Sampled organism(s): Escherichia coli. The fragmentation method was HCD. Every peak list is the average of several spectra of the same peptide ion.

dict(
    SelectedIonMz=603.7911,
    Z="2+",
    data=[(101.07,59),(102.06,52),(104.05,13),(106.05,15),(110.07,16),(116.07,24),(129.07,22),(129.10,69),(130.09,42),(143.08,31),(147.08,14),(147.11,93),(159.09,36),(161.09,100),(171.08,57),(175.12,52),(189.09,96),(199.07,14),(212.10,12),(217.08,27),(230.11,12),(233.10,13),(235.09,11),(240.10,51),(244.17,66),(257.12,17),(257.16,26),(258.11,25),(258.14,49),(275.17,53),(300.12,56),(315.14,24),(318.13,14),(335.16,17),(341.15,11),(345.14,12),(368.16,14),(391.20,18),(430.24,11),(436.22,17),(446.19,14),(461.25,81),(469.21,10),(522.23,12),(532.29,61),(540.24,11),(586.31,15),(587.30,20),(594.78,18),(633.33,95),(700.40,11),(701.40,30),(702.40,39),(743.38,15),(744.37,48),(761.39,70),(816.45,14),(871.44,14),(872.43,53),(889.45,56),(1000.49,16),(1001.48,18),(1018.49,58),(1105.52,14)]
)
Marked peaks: y1 +K (147.11), y2 +Q (275.17), y3 +W (461.25), y4 +A (532.29), y5 +T (633.33), y6 +Q (761.39), y7 +Q (889.45), y8 +E (1018.49), y9 +S (1105.52), b2 +TS (189.09), b3 +E (318.13), b4 +Q (446.19), y1-H2O (129.10), y1-NH3 (130.09), y2-H2O (257.16), y2-NH3 (258.14), y6-H2O (743.38), y6-NH3 (744.37), y7-H2O (871.44), y7-NH3 (872.43), y7-H2O++ (436.22), y8-H2O (1000.49), b2-H2O (171.08), b3-H2O (300.12), a2 (161.09), internal SE-H2O (199.07), internal QT-H2O (212.10), internal SE (217.08), internal QT (230.11), internal EQ-H2O (240.10), internal QQ (257.12), internal EQ (258.11), internal WQ (315.14), internal SEQ (345.14), Q immonium (101.07), E immonium (102.06), W immonium (159.09), y8-H2O isotope (1001.48)
Proposed peptides:
1) TSEQQTAWQK (0.99)
Modifications: none
Formula: C51H79N15O19
Calculated mass: 1205.5677 Da
Share of listed intensity explained: 76%
Protein: Signaling pathway modulator ZraP (zraP, P0AAA9)
Position in protein: 41-50
Protein's organism: Escherichia coli
Order taken from the database: none